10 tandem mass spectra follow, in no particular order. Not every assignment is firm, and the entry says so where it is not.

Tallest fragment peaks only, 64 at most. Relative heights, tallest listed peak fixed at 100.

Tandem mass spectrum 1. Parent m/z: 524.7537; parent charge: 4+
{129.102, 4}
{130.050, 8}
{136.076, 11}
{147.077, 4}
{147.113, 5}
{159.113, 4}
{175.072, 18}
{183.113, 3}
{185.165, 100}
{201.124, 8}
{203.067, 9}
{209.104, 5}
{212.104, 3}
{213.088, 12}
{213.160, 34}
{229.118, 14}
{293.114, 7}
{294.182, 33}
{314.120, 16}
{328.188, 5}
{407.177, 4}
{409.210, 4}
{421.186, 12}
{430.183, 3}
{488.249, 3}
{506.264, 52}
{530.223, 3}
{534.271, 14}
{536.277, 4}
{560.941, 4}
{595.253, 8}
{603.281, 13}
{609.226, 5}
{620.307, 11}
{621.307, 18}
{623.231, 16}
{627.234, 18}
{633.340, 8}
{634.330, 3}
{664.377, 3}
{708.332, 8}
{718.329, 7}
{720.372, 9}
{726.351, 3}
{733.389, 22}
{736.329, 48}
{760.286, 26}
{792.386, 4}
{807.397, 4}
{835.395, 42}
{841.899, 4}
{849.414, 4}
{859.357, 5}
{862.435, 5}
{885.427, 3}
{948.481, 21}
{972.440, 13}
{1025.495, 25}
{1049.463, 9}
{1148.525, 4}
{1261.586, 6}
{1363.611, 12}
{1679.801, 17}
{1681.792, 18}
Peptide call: unassigned
Measured neutral mass: 2094.986 Da

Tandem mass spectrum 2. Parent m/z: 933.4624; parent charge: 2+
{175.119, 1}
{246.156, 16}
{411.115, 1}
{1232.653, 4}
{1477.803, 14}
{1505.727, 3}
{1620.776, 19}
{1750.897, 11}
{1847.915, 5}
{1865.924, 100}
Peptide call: DSADGIATELVGAGLLDAR with a sodium ion in place of a proton (+21.982 Da); the site is not settled, probability 0.40
Measured neutral mass: 1864.910 Da
Identified fragments:
{175.119, 1} = y1
{246.156, 16} = y2
{411.115, 1} = b4
{1232.653, 4} = unknown
{1477.803, 14} = unknown
{1505.727, 3} = unknown
{1620.776, 19} = b17
{1750.897, 11} = y18
{1847.915, 5} = unknown
{1865.924, 100} = precursor

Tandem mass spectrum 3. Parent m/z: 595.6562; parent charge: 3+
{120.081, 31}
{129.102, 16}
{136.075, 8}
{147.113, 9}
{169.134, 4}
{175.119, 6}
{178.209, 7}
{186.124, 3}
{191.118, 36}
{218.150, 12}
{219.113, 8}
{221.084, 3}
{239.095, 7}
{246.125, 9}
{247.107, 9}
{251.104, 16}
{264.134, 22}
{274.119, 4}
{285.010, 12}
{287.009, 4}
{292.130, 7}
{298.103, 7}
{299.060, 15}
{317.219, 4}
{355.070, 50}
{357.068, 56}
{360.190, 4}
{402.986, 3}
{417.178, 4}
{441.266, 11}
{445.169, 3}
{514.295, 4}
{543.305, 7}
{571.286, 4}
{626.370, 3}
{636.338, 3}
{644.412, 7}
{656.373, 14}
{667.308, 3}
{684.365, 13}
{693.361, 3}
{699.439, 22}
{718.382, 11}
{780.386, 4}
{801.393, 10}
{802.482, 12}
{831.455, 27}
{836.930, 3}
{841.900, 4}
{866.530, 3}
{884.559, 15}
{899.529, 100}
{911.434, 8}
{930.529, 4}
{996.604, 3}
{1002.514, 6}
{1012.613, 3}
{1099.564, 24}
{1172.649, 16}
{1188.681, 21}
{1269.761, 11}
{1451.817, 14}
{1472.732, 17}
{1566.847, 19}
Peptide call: AFD(-18.01)EAASVQGKPTAIVAK, probability 0.50 / AFDE(-18.01)AASVQGKPTAIVAK, probability 0.25 / AFDEAAS(-18.01)VQGKPTAIVAK, probability 0.15
Source protein: transketolase (LOC113499721, A0A7E5W6G7)
Measured neutral mass: 1783.947 Da
Identified fragments, taking the likeliest candidate:
{120.081, 31} = Imm-F
{129.102, 16} = y1-H2O
{136.075, 8} = unknown
{147.113, 9} = y1
{169.134, 4} = unknown
{175.119, 6} = unknown
{178.209, 7} = unknown
{186.124, 3} = unknown
{191.118, 36} = a2
{218.150, 12} = y2
{219.113, 8} = b2
{221.084, 3} = unknown
{239.095, 7} = unknown
{246.125, 9} = unknown
{247.107, 9} = unknown
{251.104, 16} = unknown
{264.134, 22} = unknown
{274.119, 4} = unknown
{285.010, 12} = unknown
{287.009, 4} = unknown
{292.130, 7} = unknown
{298.103, 7} = internal D(-18.01)EA
{299.060, 15} = unknown
{317.219, 4} = y3
{355.070, 50} = unknown
{357.068, 56} = unknown
{360.190, 4} = unknown
{402.986, 3} = unknown
{417.178, 4} = a4
{441.266, 11} = unknown
{445.169, 3} = b4
{514.295, 4} = unknown
{543.305, 7} = unknown
{571.286, 4} = unknown
{626.370, 3} = y13-H2O++
{636.338, 3} = unknown
{644.412, 7} = unknown
{656.373, 14} = unknown
{667.308, 3} = unknown
{684.365, 13} = unknown
{693.361, 3} = unknown
{699.439, 22} = y7
{718.382, 11} = unknown
{780.386, 4} = unknown
{801.393, 10} = unknown
{802.482, 12} = unknown
{831.455, 27} = unknown
{836.930, 3} = unknown
{841.900, 4} = unknown
{866.530, 3} = unknown
{884.559, 15} = y9
{899.529, 100} = unknown
{911.434, 8} = unknown
{930.529, 4} = unknown
{996.604, 3} = unknown
{1002.514, 6} = unknown
{1012.613, 3} = y10
{1099.564, 24} = unknown
{1172.649, 16} = unknown
{1188.681, 21} = unknown
{1269.761, 11} = y13
{1451.817, 14} = y15-H2O
{1472.732, 17} = unknown
{1566.847, 19} = y16

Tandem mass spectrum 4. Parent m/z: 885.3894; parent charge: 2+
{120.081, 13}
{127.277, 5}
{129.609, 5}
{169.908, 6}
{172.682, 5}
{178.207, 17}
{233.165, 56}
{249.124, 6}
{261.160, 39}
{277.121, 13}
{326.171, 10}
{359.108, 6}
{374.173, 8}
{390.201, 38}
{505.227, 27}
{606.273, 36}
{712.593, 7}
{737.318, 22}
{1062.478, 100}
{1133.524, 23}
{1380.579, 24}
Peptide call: IFESC(+57.02)APDLMTN(+0.98)NEK, probability 0.50 / IFESC(+57.02)APDLMTNN(+0.98)EK, probability 0.45
Source protein: Aminoacyl tRNA synthase complex-interacting multifunctional protein 1 (LOC113497977, A0A7E5VZ77)
Measured neutral mass: 1768.764 Da
Identified fragments, taking the likeliest candidate:
{120.081, 13} = Imm-F
{127.277, 5} = unknown
{129.609, 5} = unknown
{169.908, 6} = unknown
{172.682, 5} = unknown
{178.207, 17} = unknown
{233.165, 56} = a2
{249.124, 6} = internal FE-CO
{261.160, 39} = b2
{277.121, 13} = internal FE
{326.171, 10} = internal PDL
{359.108, 6} = unknown
{374.173, 8} = unknown
{390.201, 38} = b3
{505.227, 27} = y4
{606.273, 36} = y5
{712.593, 7} = unknown
{737.318, 22} = y6
{1062.478, 100} = y9
{1133.524, 23} = y10
{1380.579, 24} = b12

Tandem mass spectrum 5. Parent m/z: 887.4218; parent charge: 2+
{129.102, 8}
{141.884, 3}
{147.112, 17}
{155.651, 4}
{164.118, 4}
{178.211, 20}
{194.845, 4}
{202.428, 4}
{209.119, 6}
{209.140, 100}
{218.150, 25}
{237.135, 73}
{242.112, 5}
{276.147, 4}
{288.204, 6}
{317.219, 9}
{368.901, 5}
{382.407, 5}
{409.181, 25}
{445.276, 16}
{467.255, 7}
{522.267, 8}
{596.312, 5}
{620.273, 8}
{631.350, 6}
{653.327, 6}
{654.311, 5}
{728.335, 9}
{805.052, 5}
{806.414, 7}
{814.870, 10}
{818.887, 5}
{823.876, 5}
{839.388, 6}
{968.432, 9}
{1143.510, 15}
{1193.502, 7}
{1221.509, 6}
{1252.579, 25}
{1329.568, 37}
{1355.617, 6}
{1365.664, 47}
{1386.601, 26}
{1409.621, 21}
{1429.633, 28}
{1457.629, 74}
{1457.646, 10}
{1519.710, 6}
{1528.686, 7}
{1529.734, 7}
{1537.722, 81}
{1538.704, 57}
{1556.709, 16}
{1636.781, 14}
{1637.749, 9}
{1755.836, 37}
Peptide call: HVGDLGNIEADADGAVAK with a sodium ion in place of a proton (+21.982 Da) (unlocalised), probability 0.90
Source protein: Superoxide dismutase [Cu-Zn] (LOC113505811, A0A7E5WV88)
Measured neutral mass: 1772.829 Da
Identified fragments:
{129.102, 8} = y1-H2O
{141.884, 3} = unknown
{147.112, 17} = y1
{155.651, 4} = unknown
{164.118, 4} = unknown
{178.211, 20} = unknown
{194.845, 4} = unknown
{202.428, 4} = unknown
{209.119, 6} = unknown
{209.140, 100} = a2
{218.150, 25} = y2
{237.135, 73} = b2
{242.112, 5} = unknown
{276.147, 4} = b3-H2O
{288.204, 6} = unknown
{317.219, 9} = y3
{368.901, 5} = unknown
{382.407, 5} = unknown
{409.181, 25} = b4
{445.276, 16} = y5
{467.255, 7} = unknown
{522.267, 8} = b5
{596.312, 5} = unknown
{620.273, 8} = unknown
{631.350, 6} = y7
{653.327, 6} = unknown
{654.311, 5} = unknown
{728.335, 9} = unknown
{805.052, 5} = unknown
{806.414, 7} = b8
{814.870, 10} = unknown
{818.887, 5} = y17++
{823.876, 5} = unknown
{839.388, 6} = y9
{968.432, 9} = y10
{1143.510, 15} = b11
{1193.502, 7} = unknown
{1221.509, 6} = unknown
{1252.579, 25} = y13
{1329.568, 37} = b13
{1355.617, 6} = unknown
{1365.664, 47} = y14
{1386.601, 26} = b14
{1409.621, 21} = unknown
{1429.633, 28} = a15
{1457.629, 74} = b15
{1457.646, 10} = unknown
{1519.710, 6} = y16-H2O
{1528.686, 7} = unknown
{1529.734, 7} = unknown
{1537.722, 81} = y16
{1538.704, 57} = b16-H2O
{1556.709, 16} = b16
{1636.781, 14} = y17
{1637.749, 9} = unknown
{1755.836, 37} = unknown

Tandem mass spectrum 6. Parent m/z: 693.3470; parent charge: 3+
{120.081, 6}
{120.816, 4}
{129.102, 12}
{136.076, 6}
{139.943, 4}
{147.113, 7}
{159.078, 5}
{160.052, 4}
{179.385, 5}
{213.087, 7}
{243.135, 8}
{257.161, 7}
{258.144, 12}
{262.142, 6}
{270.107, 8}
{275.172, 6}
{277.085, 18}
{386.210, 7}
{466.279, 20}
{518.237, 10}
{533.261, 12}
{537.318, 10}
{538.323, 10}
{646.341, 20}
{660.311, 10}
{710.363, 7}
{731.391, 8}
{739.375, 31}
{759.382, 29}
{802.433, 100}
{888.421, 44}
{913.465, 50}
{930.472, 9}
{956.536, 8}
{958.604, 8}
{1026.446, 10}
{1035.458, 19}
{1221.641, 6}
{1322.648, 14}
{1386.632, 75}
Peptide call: KQNAW(+31.99)VEM(+15.99)LQGVLEEQK, probability 0.85
Modified residues: dioxidation on W5 and oxidation on M8
Monoisotopic mass: 2077.0150 Da
Mass error: +2.0 ppm
Bond coverage: 10 of 16
Source protein: Cell growth-regulating nucleolar protein (LOC113495297, A0A7E5VN62)
Measured neutral mass: 2077.019 Da
Identified fragments:
{120.081, 6} = b2-H2O++
{120.816, 4} = unknown
{129.102, 12} = y1-H2O
{136.076, 6} = unknown
{139.943, 4} = unknown
{147.113, 7} = y1
{159.078, 5} = unknown
{160.052, 4} = unknown
{179.385, 5} = unknown
{213.087, 7} = unknown
{243.135, 8} = internal LE
{257.161, 7} = b2
{258.144, 12} = y2-NH3
{262.142, 6} = unknown
{270.107, 8} = unknown
{275.172, 6} = y2
{277.085, 18} = internal EM(+15.99)
{386.210, 7} = unknown
{466.279, 20} = unknown
{518.237, 10} = b8++
{533.261, 12} = y4
{537.318, 10} = unknown
{538.323, 10} = unknown
{646.341, 20} = y5
{660.311, 10} = b5
{710.363, 7} = unknown
{731.391, 8} = unknown
{739.375, 31} = unknown
{759.382, 29} = b6
{802.433, 100} = y7
{888.421, 44} = b7
{913.465, 50} = y8-NH3
{930.472, 9} = unknown
{956.536, 8} = unknown
{958.604, 8} = unknown
{1026.446, 10} = unknown
{1035.458, 19} = b8
{1221.641, 6} = unknown
{1322.648, 14} = unknown
{1386.632, 75} = unknown

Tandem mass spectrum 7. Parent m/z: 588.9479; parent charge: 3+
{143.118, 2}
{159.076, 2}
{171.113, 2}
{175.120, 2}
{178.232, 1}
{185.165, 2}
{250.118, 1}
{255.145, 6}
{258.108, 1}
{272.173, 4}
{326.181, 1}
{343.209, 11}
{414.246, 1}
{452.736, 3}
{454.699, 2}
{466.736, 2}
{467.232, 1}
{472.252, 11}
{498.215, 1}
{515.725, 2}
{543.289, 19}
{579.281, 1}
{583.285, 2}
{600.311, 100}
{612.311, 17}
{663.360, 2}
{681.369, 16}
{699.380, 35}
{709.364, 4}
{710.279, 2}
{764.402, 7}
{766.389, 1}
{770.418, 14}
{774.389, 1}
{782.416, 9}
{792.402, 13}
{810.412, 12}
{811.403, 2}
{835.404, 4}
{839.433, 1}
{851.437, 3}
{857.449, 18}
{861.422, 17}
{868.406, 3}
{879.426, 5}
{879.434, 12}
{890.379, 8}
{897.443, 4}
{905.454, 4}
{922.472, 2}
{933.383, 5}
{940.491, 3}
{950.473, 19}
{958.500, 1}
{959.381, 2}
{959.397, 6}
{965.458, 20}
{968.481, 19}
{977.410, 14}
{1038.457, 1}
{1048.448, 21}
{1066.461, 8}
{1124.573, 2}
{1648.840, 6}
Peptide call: RIGSES(+79.97)PTSAVGAEAPR, probability 0.90
Modified residues: phosphorylation on S6
Monoisotopic mass: 1763.8203 Da
Mass error: +0.9 ppm
Bond coverage: 11 of 16
Measured neutral mass: 1763.822 Da
Identified fragments:
{143.118, 2} = internal IG-CO
{159.076, 2} = internal SA
{171.113, 2} = internal IG
{175.120, 2} = y1
{178.232, 1} = unknown
{185.165, 2} = unknown
{250.118, 1} = unknown
{255.145, 6} = y2-NH3
{258.108, 1} = internal GAE
{272.173, 4} = y2
{326.181, 1} = y3-NH3
{343.209, 11} = y3
{414.246, 1} = b4
{452.736, 3} = unknown
{454.699, 2} = b8++
{466.736, 2} = unknown
{467.232, 1} = unknown
{472.252, 11} = y4
{498.215, 1} = b9++
{515.725, 2} = unknown
{543.289, 19} = b5
{579.281, 1} = unknown
{583.285, 2} = y6-NH3
{600.311, 100} = y6
{612.311, 17} = b6-H3PO4
{663.360, 2} = unknown
{681.369, 16} = y7-H2O
{699.380, 35} = y7
{709.364, 4} = b7-H3PO4
{710.279, 2} = unknown
{764.402, 7} = unknown
{766.389, 1} = unknown
{770.418, 14} = y8
{774.389, 1} = unknown
{782.416, 9} = unknown
{792.402, 13} = unknown
{810.412, 12} = b8-H3PO4
{811.403, 2} = unknown
{835.404, 4} = unknown
{839.433, 1} = y9-H2O
{851.437, 3} = unknown
{857.449, 18} = y9
{861.422, 17} = unknown
{868.406, 3} = unknown
{879.426, 5} = unknown
{879.434, 12} = unknown
{890.379, 8} = b8-H2O
{897.443, 4} = b9-H3PO4
{905.454, 4} = unknown
{922.472, 2} = unknown
{933.383, 5} = unknown
{940.491, 3} = y10-H2O
{950.473, 19} = unknown
{958.500, 1} = y10
{959.381, 2} = unknown
{959.397, 6} = unknown
{965.458, 20} = unknown
{968.481, 19} = b10-H3PO4
{977.410, 14} = b9-H2O
{1038.457, 1} = a10
{1048.448, 21} = b10-H2O
{1066.461, 8} = b10
{1124.573, 2} = b12-H3PO4
{1648.840, 6} = unknown

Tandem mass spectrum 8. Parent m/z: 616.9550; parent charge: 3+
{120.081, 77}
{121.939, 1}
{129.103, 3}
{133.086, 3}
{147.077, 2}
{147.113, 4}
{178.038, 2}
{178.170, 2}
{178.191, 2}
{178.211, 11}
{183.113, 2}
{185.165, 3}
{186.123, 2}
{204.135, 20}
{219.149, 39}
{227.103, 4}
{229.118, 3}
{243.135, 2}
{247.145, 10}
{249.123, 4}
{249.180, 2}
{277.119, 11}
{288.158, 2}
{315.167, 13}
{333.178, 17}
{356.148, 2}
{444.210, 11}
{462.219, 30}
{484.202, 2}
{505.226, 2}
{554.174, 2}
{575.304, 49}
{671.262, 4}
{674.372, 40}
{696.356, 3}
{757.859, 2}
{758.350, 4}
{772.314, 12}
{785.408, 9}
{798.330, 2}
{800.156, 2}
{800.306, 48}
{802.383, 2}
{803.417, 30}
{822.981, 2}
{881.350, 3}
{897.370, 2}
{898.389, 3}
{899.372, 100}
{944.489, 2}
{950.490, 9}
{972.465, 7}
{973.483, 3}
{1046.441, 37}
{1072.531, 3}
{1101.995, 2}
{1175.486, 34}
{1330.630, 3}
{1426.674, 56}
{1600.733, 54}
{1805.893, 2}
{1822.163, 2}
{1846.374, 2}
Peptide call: FVSSPEEVFEVIEEGK with an aluminium ion in place of three protons (+23.958 Da) (unlocalised), probability 0.90
Measured neutral mass: 1847.843 Da
Identified fragments:
{120.081, 77} = Imm-F
{121.939, 1} = unknown
{129.103, 3} = y1-H2O
{133.086, 3} = unknown
{147.077, 2} = unknown
{147.113, 4} = y1
{178.038, 2} = unknown
{178.170, 2} = unknown
{178.191, 2} = unknown
{178.211, 11} = unknown
{183.113, 2} = unknown
{185.165, 3} = unknown
{186.123, 2} = y2-H2O
{204.135, 20} = y2
{219.149, 39} = a2
{227.103, 4} = unknown
{229.118, 3} = internal EV
{243.135, 2} = internal IE
{247.145, 10} = b2
{249.123, 4} = internal FE-CO
{249.180, 2} = unknown
{277.119, 11} = internal FE
{288.158, 2} = y5++
{315.167, 13} = y3-H2O
{333.178, 17} = y3
{356.148, 2} = unknown
{444.210, 11} = y4-H2O
{462.219, 30} = y4
{484.202, 2} = unknown
{505.226, 2} = unknown
{554.174, 2} = unknown
{575.304, 49} = y5
{671.262, 4} = b6
{674.372, 40} = y6
{696.356, 3} = unknown
{757.859, 2} = unknown
{758.350, 4} = y13++
{772.314, 12} = a7
{785.408, 9} = y7-H2O
{798.330, 2} = unknown
{800.156, 2} = unknown
{800.306, 48} = b7
{802.383, 2} = unknown
{803.417, 30} = y7
{822.981, 2} = unknown
{881.350, 3} = unknown
{897.370, 2} = unknown
{898.389, 3} = unknown
{899.372, 100} = b8
{944.489, 2} = unknown
{950.490, 9} = y8
{972.465, 7} = unknown
{973.483, 3} = unknown
{1046.441, 37} = b9
{1072.531, 3} = unknown
{1101.995, 2} = unknown
{1175.486, 34} = b10
{1330.630, 3} = unknown
{1426.674, 56} = unknown
{1600.733, 54} = unknown
{1805.893, 2} = unknown
{1822.163, 2} = unknown
{1846.374, 2} = unknown

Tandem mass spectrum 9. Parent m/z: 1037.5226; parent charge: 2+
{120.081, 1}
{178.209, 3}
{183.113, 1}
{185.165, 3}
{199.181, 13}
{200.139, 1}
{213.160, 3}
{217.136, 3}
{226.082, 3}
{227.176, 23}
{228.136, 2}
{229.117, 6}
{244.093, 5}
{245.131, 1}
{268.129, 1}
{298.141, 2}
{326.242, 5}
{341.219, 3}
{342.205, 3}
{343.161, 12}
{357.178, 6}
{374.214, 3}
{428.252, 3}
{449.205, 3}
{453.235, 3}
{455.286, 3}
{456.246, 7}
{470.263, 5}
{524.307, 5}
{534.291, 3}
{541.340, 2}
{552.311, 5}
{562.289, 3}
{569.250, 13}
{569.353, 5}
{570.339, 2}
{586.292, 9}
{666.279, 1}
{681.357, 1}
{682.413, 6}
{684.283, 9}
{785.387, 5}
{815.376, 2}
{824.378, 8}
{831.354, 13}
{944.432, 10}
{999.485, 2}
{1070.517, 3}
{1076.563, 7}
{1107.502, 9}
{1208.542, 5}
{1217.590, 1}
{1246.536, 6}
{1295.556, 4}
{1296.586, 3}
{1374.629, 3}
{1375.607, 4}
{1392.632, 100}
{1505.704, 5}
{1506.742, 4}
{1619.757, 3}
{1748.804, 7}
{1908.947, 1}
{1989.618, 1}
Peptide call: no reliable match
Measured neutral mass: 2073.031 Da

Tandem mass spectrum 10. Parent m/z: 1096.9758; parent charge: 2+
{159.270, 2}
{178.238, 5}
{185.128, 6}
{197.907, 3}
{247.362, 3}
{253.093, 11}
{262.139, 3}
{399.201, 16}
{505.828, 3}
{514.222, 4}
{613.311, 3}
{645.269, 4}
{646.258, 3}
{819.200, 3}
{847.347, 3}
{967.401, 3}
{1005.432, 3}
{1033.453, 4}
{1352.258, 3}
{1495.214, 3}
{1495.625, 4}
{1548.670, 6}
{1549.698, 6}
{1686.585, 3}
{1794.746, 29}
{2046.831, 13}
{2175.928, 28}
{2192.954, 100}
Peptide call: IAVTDAQLQQNNDDMDHDK, carrying a sodium ion in place of a proton (+21.982 Da) at an undetermined site, probability 0.40
Measured neutral mass: 2191.937 Da
Identified fragments:
{159.270, 2} = unknown
{178.238, 5} = unknown
{185.128, 6} = b2
{197.907, 3} = unknown
{247.362, 3} = unknown
{253.093, 11} = unknown
{262.139, 3} = y2
{399.201, 16} = y3
{505.828, 3} = unknown
{514.222, 4} = y4
{613.311, 3} = unknown
{645.269, 4} = y5
{646.258, 3} = unknown
{819.200, 3} = unknown
{847.347, 3} = unknown
{967.401, 3} = unknown
{1005.432, 3} = unknown
{1033.453, 4} = unknown
{1352.258, 3} = unknown
{1495.214, 3} = unknown
{1495.625, 4} = unknown
{1548.670, 6} = b14
{1549.698, 6} = unknown
{1686.585, 3} = unknown
{1794.746, 29} = b16
{2046.831, 13} = b18
{2175.928, 28} = unknown
{2192.954, 100} = unknown

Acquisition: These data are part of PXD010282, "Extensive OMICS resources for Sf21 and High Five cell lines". The study covers Spodoptera frugiperda and Trichoplusia ni. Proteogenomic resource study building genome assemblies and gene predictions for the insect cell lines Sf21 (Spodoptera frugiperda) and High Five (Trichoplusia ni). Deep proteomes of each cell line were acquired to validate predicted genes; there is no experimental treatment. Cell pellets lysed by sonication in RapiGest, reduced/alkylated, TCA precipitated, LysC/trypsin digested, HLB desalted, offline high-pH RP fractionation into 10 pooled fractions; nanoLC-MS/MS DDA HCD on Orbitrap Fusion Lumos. Cleaved with trypsin. Multiply charged fragments may be listed at their singly charged m/z, since the data were charge-deconvoluted.